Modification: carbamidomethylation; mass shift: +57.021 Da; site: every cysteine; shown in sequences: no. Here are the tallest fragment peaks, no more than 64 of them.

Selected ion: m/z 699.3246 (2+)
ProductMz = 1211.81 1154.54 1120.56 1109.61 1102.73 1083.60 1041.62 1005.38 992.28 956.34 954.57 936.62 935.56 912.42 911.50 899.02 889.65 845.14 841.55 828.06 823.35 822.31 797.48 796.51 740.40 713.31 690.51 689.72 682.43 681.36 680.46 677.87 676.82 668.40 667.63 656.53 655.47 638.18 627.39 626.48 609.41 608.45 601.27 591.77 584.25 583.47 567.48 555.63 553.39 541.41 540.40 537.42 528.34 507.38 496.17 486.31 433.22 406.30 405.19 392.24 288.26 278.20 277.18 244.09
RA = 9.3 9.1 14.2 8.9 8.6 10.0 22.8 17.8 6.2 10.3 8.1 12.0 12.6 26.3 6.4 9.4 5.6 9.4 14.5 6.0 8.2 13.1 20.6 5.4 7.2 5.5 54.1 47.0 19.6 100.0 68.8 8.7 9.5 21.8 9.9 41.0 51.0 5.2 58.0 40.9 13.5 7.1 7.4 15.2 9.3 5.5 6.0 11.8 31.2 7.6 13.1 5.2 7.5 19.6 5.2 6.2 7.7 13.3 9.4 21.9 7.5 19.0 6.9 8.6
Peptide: WGLEDEDFQPR(+6.02)
Estimated confidence: 99%
PTMs: a heavy SILAC label on R11
Theoretical neutral mass: 1396.6355 Da
Precursor error: -0.6 ppm
Backbone bonds with an ion: 8 of 10
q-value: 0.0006
Species: Mus musculus
Marked peaks: 244.09 -> b2, 278.20 -> y2, 406.30 -> y3, 486.31 -> b4, 553.39 -> y4, 601.27 -> b5, 668.40 -> y5, 690.51 -> parent-H2O++, 713.31 -> b6-NH3, 797.48 -> y6, 912.42 -> y7, 1041.62 -> y8, 1120.56 -> b9, 1154.54 -> y9

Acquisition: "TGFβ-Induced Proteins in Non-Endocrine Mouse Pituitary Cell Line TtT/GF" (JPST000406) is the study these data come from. The sample was taken from Mus musculus. Sample conditions: strain: TtT/GF; material: cultured cells; silac mix: vehicle (light) and SB431542 TGFβ receptor I inhibitor (heavy); fraction: fraction 1. The peptides result from digestion with trypsin. Spectra from LTQ Orbitrap. The fragment scans are low resolution (about ±0.5 m/z).